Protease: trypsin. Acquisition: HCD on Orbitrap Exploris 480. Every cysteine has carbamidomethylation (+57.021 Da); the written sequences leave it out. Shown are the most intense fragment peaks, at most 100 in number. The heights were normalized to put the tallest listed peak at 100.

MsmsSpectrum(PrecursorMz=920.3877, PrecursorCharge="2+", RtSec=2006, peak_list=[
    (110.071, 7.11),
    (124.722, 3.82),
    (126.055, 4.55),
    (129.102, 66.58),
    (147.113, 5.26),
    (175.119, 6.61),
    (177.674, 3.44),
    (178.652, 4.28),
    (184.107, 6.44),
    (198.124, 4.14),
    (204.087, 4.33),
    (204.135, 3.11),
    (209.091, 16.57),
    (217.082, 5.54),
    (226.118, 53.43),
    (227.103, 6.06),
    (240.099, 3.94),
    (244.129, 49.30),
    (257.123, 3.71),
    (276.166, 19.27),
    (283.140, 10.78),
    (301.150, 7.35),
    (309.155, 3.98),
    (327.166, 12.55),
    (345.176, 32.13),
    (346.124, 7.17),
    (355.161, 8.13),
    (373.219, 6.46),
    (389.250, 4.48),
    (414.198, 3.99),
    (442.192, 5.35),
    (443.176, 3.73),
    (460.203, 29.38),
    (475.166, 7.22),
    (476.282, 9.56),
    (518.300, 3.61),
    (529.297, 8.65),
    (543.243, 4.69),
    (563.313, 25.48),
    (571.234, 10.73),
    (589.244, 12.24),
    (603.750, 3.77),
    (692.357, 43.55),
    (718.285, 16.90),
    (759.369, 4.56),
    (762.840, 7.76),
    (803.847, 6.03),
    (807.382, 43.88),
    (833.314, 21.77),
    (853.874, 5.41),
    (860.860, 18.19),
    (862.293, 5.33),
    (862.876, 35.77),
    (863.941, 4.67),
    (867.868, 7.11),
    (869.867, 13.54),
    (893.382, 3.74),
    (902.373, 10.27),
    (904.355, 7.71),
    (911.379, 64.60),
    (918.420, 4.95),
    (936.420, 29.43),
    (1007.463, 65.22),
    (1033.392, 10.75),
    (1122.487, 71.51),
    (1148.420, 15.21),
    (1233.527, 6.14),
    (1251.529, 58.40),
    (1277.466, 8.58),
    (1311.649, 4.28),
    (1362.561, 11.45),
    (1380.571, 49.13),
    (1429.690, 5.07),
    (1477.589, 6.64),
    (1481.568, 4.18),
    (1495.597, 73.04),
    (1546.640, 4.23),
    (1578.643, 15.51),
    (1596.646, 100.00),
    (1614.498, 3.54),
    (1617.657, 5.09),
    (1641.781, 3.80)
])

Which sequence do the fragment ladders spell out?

From precursor m/z 920.3877 and charge 2+, the neutral mass comes to 1838.761 Da.

y ions, from the C-terminus, starting at water plus a proton (19.018):
y2 276.166: +257.148 = tentatively E + K, or R + T, order unknown
y3 389.250: +113.084 = L/I
y4 476.282: +87.032 = S
y5 563.313: +87.031 = S
y6 692.357: +129.044 = E
y7 807.382: +115.025 = D
y8 936.420: +129.038 = E
y9 1007.463: +71.043 = A
y10 1122.487: +115.024 = D
y11 1251.529: +129.042 = E
y12 1380.571: +129.042 = E
y13 1495.597: +115.026 = D
y14 1596.646: +101.049 = T
Intact peptide (MH+) less the final y ion: 243.12 = tentatively D + K, or R + S, order unknown

The b ladder begins at 1.007 (a proton) and is read from the N-terminus:
b2 244.129: +243.122 = tentatively D + K, or R + S, order unknown
b3 345.176: +101.047 = T
b4 460.203: +115.027 = D
b5 589.244: +129.041 = E
b6 718.285: +129.041 = E
b7 833.314: +115.029 = D
b8 904.355: +71.041 = A
b9 1033.392: +129.037 = E
b10 1148.420: +115.028 = D
b11 1277.466: +129.046 = E

These steps get as far as <243.122>TDEEDAEDESSL<257.148>, leaving the gaps open. Any L could be I.

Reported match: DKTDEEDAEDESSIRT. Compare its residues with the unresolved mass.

DK weighs 243.122, for the gap of 243.122.
RT weighs 257.149, for the gap of 257.148.
Whole peptide: calculated 1838.765 Da, measured 1838.761.

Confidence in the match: firm
Fragment assignments:
int(TD) 217.082
b2-H2O 226.118
b2-NH3 227.103
b2 244.129
y2 276.166
b3-H2O 327.166
b3 345.176
int(TDE) 346.124
y3 389.250
b4-H2O 442.192
b4-NH3 443.176
b4 460.203
int(TDEE) 475.166
y4 476.282
y5 563.313
b5-H2O 571.234
b5 589.244
y6 692.357
b6 718.285
y7 807.382
b7 833.314
y15-H2O 2+ 853.874
b15 2+ 860.860
y15 2+ 862.876
b8 904.355
precursor-H2O 2+ 911.379
y8-H2O 918.420
y8 936.420
y9 1007.463
b9 1033.392
y10 1122.487
b10 1148.420
y11-H2O 1233.527
y11 1251.529
b11 1277.466
y12-H2O 1362.561
y12 1380.571
y13-H2O 1477.589
y13 1495.597
y14-H2O 1578.643
y14 1596.646